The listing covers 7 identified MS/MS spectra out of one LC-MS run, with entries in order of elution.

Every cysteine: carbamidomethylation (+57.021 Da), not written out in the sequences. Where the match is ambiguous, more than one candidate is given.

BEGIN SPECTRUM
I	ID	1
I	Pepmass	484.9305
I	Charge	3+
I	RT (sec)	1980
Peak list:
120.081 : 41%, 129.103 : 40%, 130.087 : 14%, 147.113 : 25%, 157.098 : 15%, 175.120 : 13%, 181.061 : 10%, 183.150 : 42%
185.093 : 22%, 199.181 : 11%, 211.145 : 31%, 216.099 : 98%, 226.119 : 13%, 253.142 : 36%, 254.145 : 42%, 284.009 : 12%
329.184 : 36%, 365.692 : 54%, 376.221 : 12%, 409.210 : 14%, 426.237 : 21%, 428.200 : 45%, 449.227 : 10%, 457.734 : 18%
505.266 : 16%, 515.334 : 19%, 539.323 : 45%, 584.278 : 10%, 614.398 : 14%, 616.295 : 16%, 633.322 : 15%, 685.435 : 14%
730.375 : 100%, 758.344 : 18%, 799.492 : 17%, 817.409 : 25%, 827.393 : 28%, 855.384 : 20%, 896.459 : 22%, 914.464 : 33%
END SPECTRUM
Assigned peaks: 147.113 [y1], 376.221 [y3], 505.266 [y4], 633.322 [y5], 730.375 [y6], 365.692 [y6++], 817.409 [y7], 409.210 [y7++], 914.464 [y8], 457.734 [y8++], 216.099 [b2], 329.184 [b3], 426.237 [b4], 539.323 [b5], 129.103 [y1-H2O], 130.087 [y1-NH3], 616.295 [y5-NH3], 896.459 [y8-H2O], 449.227 [y8-NH3++], 157.098 [internal PS-CO], 183.150 [internal LP-CO], 185.093 [internal PS], 211.145 [internal LP], 226.119 [internal PQ]
Putative IDs:
* SQLPLPSPQETQK - 0.99
Mods: none | Monoisotopic mass: 1451.7620 Da

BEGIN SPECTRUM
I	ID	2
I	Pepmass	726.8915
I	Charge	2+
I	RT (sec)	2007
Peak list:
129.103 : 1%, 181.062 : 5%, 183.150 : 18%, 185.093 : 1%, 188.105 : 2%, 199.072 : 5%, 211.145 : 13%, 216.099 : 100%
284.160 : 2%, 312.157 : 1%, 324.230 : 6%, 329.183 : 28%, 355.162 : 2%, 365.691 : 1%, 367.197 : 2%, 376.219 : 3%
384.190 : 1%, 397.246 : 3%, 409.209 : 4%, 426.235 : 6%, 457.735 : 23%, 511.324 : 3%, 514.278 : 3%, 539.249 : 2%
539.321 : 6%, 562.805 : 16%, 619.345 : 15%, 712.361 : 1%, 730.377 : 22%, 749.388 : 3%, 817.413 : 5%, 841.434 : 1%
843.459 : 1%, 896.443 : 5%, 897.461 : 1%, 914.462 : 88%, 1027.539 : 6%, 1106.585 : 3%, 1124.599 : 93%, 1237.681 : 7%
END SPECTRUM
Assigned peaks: 376.219 [y3], 730.377 [y6], 365.691 [y6++], 817.413 [y7], 409.209 [y7++], 914.462 [y8], 457.735 [y8++], 1027.539 [y9], 514.278 [y9++], 1124.599 [y10], 562.805 [y10++], 1237.681 [y11], 619.345 [y11++], 216.099 [b2], 329.183 [b3], 426.235 [b4], 539.321 [b5], 129.103 [y1-H2O], 712.361 [y6-H2O], 896.443 [y8-H2O], 1106.585 [y10-H2O], 199.072 [b2-NH3], 312.157 [b3-NH3], 188.105 [a2], 511.324 [a5], 183.150 [internal LP-CO], 185.093 [internal PS], 211.145 [internal LP], 324.230 [internal LPL], 355.162 [internal PQE], 539.249 [internal PSPQE]
Putative IDs:
* SQLPLPSPQETQK - 0.99
Mods: none | Monoisotopic mass: 1451.7620 Da

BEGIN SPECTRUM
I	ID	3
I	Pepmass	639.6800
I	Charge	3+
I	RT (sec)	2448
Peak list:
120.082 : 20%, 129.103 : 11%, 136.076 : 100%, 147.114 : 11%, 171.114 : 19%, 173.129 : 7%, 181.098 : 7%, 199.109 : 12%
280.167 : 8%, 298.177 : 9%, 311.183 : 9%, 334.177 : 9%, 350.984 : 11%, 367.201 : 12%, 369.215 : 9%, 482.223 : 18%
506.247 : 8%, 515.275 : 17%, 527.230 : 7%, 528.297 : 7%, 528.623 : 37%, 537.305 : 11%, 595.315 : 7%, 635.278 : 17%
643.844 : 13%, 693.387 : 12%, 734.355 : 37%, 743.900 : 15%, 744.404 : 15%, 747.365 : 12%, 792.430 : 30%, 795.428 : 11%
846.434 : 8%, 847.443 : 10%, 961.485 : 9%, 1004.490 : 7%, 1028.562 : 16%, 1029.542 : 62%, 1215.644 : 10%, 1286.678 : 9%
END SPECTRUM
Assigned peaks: 147.114 [y1], 367.201 [y3], 482.223 [y4], 595.315 [y5], 795.428 [y7], 1029.542 [y9], 515.275 [y9++], 1215.644 [y11], 1286.678 [y12], 643.844 [y12++], 693.387 [y13++], 743.900 [y14++], 792.430 [y15++], 528.623 [y15+++], 171.114 [b2], 334.177 [b3], 129.103 [y1-H2O], 181.098 [internal PT-H2O], 199.109 [internal PT], 280.167 [internal PTV-H2O], 298.177 [internal PTV], 369.215 [internal PTVA], 136.076 [imm. Y], 744.404 [y14++ 13C]
Putative IDs:
* IGYPTVASVPHSIIN(deam)GYK - 0.99
Mods: deamidation on N15 | Monoisotopic mass: 1916.0044 Da

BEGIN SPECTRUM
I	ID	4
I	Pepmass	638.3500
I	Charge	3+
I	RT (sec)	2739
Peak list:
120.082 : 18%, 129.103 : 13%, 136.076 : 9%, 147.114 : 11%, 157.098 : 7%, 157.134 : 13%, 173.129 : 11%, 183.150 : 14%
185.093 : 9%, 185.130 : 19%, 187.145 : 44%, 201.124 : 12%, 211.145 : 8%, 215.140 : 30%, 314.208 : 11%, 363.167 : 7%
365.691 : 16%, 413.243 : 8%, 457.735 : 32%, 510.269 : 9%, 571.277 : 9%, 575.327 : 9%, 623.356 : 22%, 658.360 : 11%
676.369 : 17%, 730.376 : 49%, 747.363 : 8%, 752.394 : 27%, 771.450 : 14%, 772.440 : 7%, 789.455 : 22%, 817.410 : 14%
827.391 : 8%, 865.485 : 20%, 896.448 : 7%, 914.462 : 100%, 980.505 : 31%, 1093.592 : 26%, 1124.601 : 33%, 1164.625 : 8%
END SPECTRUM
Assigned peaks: 147.114 [y1], 730.376 [y6], 365.691 [y6++], 817.410 [y7], 914.462 [y8], 457.735 [y8++], 1124.601 [y10], 215.140 [b2], 314.208 [b3], 676.369 [b6], 789.455 [b7], 129.103 [y1-H2O], 896.448 [y8-H2O], 658.360 [b6-H2O], 771.450 [b7-H2O], 187.145 [a2], 157.098 [internal PS-CO], 183.150 [internal LP-CO], 185.093 [internal PS], 211.145 [internal LP], 363.167 [internal FSQ], 120.082 [imm. F]
Putative IDs:
* TIVFSQLPLPSPQETQK - 0.99
Mods: none | Monoisotopic mass: 1912.0306 Da

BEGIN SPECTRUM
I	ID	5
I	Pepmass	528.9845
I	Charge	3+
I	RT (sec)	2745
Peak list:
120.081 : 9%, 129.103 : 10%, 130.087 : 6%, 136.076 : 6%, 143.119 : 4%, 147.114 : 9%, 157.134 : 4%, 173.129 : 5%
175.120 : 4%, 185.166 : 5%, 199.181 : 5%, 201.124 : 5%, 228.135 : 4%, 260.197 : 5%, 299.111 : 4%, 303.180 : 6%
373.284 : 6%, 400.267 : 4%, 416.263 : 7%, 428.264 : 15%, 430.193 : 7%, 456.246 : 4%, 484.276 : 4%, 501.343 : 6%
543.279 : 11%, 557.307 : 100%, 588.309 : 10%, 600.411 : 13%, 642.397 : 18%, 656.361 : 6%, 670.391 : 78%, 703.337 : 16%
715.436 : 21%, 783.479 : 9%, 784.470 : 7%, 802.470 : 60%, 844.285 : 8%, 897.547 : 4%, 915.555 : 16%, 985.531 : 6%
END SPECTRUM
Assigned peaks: 147.114 [y1], 260.197 [y2], 373.284 [y3], 501.343 [y4], 600.411 [y5], 715.436 [y6], 802.470 [y7], 915.555 [y8], 428.264 [b4], 557.307 [b5], 670.391 [b6], 783.479 [b7], 985.531 [b9], 129.103 [y1-H2O], 130.087 [y1-NH3], 897.547 [y8-H2O], 400.267 [a4], 642.397 [a6], 173.129 [internal LS-CO], 201.124 [internal LS], 228.135 [internal VQ], 430.193 [internal SDVQ], 456.246 [internal DVQL]
Putative IDs:
* RGTIEILSDVQLIK - 0.99
Mods: none | Monoisotopic mass: 1583.9247 Da

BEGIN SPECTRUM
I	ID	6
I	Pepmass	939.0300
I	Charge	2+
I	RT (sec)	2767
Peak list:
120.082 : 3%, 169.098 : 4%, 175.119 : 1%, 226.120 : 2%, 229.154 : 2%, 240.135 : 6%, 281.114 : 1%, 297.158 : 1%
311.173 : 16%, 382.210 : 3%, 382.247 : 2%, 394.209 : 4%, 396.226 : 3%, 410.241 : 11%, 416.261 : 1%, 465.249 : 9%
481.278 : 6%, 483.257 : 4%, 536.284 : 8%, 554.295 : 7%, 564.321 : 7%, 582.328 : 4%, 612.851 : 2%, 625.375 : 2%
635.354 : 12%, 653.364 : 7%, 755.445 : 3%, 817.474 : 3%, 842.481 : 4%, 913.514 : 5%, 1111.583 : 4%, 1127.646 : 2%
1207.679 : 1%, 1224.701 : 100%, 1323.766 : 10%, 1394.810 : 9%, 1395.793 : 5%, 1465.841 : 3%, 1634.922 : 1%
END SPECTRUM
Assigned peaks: 175.119 [y1], 416.261 [y3], 755.445 [y6], 842.481 [y7], 913.514 [y8], 1127.646 [y10], 564.321 [y10++], 1224.701 [y11], 612.851 [y11++], 1323.766 [y12], 1394.810 [y13], 1465.841 [y14], 817.474 [y16++], 483.257 [b6], 554.295 [b7], 653.364 [b8], 1207.679 [y11-NH3], 226.120 [b3-H2O], 394.209 [b5-H2O], 465.249 [b6-H2O], 536.284 [b7-H2O], 635.354 [b8-H2O], 169.098 [internal AP], 240.135 [internal APA], 311.173 [internal APAA], 410.241 [internal PAAAV]
Putative IDs:
* ATAPAAAVPTLASPLEQLR - 0.99
Mods: none | Monoisotopic mass: 1876.0418 Da

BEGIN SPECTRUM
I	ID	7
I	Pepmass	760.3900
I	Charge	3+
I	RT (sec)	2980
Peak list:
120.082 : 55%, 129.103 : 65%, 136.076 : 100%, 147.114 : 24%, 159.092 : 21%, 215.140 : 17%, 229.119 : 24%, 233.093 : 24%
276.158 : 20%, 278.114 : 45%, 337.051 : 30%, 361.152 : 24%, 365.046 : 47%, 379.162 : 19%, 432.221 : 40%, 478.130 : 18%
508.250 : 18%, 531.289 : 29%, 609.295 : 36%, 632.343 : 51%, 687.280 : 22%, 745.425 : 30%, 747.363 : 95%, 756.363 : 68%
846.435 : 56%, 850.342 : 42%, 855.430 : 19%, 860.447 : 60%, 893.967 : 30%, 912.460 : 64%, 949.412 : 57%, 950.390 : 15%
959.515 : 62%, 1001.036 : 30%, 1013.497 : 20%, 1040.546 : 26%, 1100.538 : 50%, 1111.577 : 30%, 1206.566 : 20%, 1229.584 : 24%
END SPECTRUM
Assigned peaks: 147.114 [y1], 432.221 [y4], 531.289 [y5], 632.343 [y6], 745.425 [y7], 860.447 [y8], 959.515 [y9], 893.967 [y16++], 1001.036 [y18++], 278.114 [b2], 379.162 [b3], 1206.566 [b10], 129.103 [y1-H2O], 361.152 [b3-H2O], 136.076 [imm. Y]
Putative IDs:
* YNTIDDLKDQIVDLTVGNNK at M+1 - 0.90
Mods: none | Monoisotopic mass: 2277.1489 Da

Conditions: In terms of species, the sample is from Homo sapiens. Which fragmentation method? HCD.